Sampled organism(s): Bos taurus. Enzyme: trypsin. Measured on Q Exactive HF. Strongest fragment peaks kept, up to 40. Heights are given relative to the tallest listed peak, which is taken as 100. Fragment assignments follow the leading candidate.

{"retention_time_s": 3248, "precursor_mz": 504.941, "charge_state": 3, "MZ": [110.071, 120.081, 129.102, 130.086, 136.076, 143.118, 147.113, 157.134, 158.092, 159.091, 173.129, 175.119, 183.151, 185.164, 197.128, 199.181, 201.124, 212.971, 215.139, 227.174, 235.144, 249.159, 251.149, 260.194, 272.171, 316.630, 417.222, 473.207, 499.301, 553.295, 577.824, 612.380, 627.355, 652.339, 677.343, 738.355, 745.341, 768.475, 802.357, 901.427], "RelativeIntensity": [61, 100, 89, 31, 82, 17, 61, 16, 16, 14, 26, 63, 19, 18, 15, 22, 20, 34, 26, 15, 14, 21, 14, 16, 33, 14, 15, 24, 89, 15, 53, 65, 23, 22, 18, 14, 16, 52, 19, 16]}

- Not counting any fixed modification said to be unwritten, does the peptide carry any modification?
  Yes. What should be reported: oxidation on M3 and oxidation on M4.

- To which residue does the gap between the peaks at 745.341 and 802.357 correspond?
  Between the peaks lies a gap of 57.016, matching glycine (G), for which the residue mass is 57.021.

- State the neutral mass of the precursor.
  The calculation (m/z − 1.00728) × 3 returns 1511.801 Da.

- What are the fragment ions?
  175.119 -> y1 +R; 272.171 -> y2 +P; 499.301 -> y4 +NL; 612.380 -> y5 +L; 768.475 -> y7 +GV; 251.149 -> b2 +IH; 316.630 -> b5++ +M(ox)M(ox)S; 745.341 -> b6 +L; 802.357 -> b7 +G; 901.427 -> b8 +V; 158.092 -> y1-NH3; 738.355 -> b7-CH4SO; 110.071 -> H immonium

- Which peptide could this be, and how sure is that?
  1. IHM(ox)M(ox)SLGVLNLPR | 0.99

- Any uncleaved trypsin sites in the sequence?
  No, none.

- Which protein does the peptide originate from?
  Fatty acid desaturase 6 (FADS6, A2VE15), residues 249 to 261.

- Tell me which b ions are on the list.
  b2, b5, b6, b7 and b8.

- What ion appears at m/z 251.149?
  The ion b2 accounts for m/z 251.149: the first 2 residues (IH), charge 1+.